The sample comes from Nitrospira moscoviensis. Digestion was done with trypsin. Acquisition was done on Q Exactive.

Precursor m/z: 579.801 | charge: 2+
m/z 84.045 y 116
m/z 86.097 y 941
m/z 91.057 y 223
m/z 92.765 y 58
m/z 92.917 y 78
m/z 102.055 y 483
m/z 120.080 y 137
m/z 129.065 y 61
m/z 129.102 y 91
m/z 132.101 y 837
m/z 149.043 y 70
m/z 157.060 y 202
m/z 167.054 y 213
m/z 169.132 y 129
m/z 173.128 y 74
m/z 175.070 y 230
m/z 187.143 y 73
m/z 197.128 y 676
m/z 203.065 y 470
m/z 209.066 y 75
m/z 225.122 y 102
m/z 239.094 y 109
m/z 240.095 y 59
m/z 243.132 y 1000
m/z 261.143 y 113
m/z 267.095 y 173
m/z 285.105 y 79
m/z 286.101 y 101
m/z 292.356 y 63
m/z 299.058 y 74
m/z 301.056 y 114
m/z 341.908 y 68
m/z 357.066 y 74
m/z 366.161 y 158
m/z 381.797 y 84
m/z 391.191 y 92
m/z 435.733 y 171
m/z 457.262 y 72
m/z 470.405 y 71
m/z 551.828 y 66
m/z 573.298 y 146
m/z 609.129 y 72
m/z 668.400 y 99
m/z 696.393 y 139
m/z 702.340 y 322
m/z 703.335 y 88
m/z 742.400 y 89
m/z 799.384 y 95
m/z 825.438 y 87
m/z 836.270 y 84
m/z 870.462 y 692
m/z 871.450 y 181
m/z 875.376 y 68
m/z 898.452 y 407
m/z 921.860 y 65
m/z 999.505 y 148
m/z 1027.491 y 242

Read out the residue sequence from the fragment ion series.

The precursor's neutral mass is 1157.587 Da, given m/z 579.801 and charge 2+.

y series, C-terminal end first, starting from the mass of water plus a proton (19.018):
y1 132.101: +113.083 = L/I
y2 261.143: +129.042 = E
y4 457.262: +196.119 = maybe P + V; order not shown
y6 742.400: +285.138 = maybe E + R, or V + W; order not shown
Whole peptide (MH+) minus the last y ion: 416.19 = a stretch of undetermined residues

b-ion series, N-terminus onward, starting at 1.007 (a proton):
b2 203.065: +202.058 = maybe A + M, or C + V, or D + S; order not shown
b 573.298: +370.233 = a stretch of undetermined residues
b 702.340: +129.042 = E
b 799.384: +97.044 = P
b 898.452: +99.068 = V
b 1027.491: +129.039 = E
The last b ion falls 113.09 short of MH+ minus water, which corresponds to L/I

From b 203.065, y 742.400 and the neutral mass: 214.14 = maybe L/I + T; order not shown
From b 573.298, y 742.400 and the neutral mass: 156.10 = R

That gives (202.058 Da)(214.14 Da)REPVEL; these steps do not settle the rest. Read L as L or I.

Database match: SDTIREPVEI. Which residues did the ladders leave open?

SD accounts for the 202.058 gap (calc. 202.059).
TI accounts for the 214.14 gap (calc. 214.132).
The whole peptide comes to 1157.593 Da, against 1157.587 measured.

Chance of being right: 99%
Marked peaks:
ion	m/z
y2-H2O	243.132
immonium L/I	86.097
y1	132.101
a8	870.462
int PV	197.128
immonium E	102.055
b2	203.065
b8	898.452
b6	702.340
b9	1027.491
a2	175.070
a9	999.505
b5	573.298
int PV-CO	169.132
immonium E-H2O	84.045
y2	261.143
b3-H2O	286.101
b7	799.384
b7-H2O²⁺	391.191
y6	742.400
y4	457.262